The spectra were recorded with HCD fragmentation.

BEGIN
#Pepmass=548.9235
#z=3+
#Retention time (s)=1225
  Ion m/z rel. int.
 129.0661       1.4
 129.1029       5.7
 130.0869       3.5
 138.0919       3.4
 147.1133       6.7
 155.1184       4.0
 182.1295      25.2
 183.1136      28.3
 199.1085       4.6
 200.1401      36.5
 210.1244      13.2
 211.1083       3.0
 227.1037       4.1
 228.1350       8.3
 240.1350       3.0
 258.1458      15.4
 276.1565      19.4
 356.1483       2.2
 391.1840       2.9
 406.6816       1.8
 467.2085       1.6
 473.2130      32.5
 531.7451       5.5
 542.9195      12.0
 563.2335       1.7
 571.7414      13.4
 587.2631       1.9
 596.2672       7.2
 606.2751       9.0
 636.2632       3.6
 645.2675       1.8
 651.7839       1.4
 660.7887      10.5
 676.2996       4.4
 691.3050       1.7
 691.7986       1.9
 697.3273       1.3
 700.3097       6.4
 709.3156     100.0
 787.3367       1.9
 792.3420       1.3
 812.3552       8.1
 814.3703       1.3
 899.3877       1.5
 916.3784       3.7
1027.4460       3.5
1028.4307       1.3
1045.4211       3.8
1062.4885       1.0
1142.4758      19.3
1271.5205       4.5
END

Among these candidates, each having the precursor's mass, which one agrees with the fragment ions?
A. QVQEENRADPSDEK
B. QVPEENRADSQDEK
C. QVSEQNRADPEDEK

Select B (QVPEENRADSQDEK).

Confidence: 99%
Peak assignments: 129.1029 (y1-H2O), 130.0869 (y1-NH3), 147.1133 (y1), 199.1085 (int PE-CO), 200.1401 (a2), 210.1244 (b2-H2O), 211.1083 (b2-NH3), 227.1037 (int PE), 228.1350 (b2), 258.1458 (y2-H2O), 276.1565 (y2), 356.1483 (int PEE), 391.1840 (y3), 473.2130 (y12+++), 531.7451 (y9++), 542.9195 (prec-H2O+++), 587.2631 (y10-H2O++), 596.2672 (y10++), 606.2751 (y5), 651.7839 (y11-H2O++), 660.7887 (y11++), 676.2996 (b12-H2O++), 697.3273 (int PEENRA), 700.3097 (y12-H2O++), 709.3156 (y12++), 792.3420 (y7), 1062.4885 (y9)